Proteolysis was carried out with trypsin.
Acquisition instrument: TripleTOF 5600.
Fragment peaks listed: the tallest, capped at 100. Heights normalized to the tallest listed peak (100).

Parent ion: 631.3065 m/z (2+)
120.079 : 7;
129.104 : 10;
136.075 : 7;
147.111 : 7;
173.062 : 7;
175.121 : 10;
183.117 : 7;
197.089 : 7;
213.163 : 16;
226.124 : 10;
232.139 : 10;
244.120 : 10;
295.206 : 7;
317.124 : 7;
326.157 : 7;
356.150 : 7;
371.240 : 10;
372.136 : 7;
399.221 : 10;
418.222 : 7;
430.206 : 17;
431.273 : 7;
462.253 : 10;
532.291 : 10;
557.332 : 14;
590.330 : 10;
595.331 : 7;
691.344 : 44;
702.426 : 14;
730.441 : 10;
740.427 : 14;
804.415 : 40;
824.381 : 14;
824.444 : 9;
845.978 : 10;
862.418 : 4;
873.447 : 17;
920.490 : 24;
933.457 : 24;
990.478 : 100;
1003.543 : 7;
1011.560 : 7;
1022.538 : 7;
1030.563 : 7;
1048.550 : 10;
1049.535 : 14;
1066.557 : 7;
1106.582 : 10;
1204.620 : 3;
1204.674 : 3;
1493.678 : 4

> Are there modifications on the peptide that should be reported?
Yes, specifically carbamidomethylation on C7.

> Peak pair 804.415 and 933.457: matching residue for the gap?
The gap amounts to 129.042; the matching residue is glutamate (E) at residue mass 129.043.

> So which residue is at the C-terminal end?
R = arginine.

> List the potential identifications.
* DGVGEIC(cam)LWGR 90%

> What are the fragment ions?
175.12 -> y1, 232.14 -> y2, 399.22 -> int(VGEI), 418.22 -> y3, 691.34 -> y5, 804.42 -> y6, 933.46 -> y7, 990.48 -> y8

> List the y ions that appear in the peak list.
y1, y2, y3, y5, y6, y7 and y8.

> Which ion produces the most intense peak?
You are looking at y8 at m/z 990.478, which corresponds to the last 8 residues (GEICLWGR), charge 1+.

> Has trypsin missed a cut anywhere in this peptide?
The peptide contains none.